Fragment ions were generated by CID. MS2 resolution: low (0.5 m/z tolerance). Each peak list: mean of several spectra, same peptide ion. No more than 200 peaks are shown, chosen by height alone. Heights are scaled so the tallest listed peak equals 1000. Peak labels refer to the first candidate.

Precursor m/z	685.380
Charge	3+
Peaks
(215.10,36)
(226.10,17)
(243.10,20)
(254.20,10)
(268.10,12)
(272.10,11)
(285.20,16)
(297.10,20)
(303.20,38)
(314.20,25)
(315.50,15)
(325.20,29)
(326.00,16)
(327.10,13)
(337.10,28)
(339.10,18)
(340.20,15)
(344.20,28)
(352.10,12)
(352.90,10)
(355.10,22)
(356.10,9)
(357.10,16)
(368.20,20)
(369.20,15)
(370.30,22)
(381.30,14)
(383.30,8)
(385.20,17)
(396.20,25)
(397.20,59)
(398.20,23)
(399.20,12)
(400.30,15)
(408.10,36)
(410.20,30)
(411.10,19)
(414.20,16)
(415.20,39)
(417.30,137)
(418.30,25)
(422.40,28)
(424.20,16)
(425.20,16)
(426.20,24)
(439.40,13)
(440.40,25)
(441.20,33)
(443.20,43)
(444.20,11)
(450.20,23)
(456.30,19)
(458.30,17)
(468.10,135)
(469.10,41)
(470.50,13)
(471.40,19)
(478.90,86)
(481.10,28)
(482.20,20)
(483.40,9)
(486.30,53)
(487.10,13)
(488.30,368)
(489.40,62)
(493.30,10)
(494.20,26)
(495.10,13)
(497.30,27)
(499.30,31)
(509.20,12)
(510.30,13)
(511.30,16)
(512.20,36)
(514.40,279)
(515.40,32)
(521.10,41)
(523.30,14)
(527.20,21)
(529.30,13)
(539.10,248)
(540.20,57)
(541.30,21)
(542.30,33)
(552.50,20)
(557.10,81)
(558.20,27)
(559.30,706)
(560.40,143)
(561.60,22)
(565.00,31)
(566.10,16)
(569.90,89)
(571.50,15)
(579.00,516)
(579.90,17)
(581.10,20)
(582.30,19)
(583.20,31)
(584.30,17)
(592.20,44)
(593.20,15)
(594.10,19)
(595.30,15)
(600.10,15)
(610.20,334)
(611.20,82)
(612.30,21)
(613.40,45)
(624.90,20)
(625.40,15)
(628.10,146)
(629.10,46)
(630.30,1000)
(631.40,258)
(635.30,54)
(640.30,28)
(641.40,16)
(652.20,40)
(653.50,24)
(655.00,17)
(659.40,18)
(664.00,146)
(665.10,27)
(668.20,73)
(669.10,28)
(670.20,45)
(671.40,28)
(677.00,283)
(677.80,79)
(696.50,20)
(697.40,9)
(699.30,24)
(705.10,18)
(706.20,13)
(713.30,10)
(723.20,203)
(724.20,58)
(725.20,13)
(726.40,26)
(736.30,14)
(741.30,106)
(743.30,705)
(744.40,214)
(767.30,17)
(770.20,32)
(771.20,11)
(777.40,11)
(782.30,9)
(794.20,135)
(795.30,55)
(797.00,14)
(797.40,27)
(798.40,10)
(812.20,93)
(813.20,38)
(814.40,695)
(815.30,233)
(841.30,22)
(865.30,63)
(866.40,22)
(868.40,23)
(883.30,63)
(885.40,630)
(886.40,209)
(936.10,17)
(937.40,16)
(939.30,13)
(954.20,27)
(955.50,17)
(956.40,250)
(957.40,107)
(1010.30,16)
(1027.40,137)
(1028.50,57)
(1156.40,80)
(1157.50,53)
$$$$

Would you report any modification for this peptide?
No, none.

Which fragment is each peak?
303.20	y2
417.30	y3
488.30	y4
559.30	y5
630.30	y6
743.30	y7
814.40	y8
885.40	y9
956.40	y10
478.90	y10++
628.10	y13++
514.40	y11++ or b9++
1027.40	b9 or y11
418.30	y3 13C
489.40	y4 13C
560.40	y5 13C
631.40	y6 13C
744.40	y7 13C
815.30	y8 13C
886.40	y9 13C
957.40	y10 13C

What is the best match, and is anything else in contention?
AVSHFRTLDAAAALAAANKR (high, 99%)

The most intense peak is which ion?
That's y6 at m/z 630.30, in other words the last 6 residues (AAANKR), charge 1+.

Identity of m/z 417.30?
The peak at m/z 417.30 belongs to y3, i.e. the last 3 residues (NKR), charge 1+.

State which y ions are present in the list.
y2, y3, y4, y5, y6, y7, y8, y9, y10 and y13.

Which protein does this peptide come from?
Glycine--tRNA ligase beta subunit (glyS, P00961), residues 566 to 585.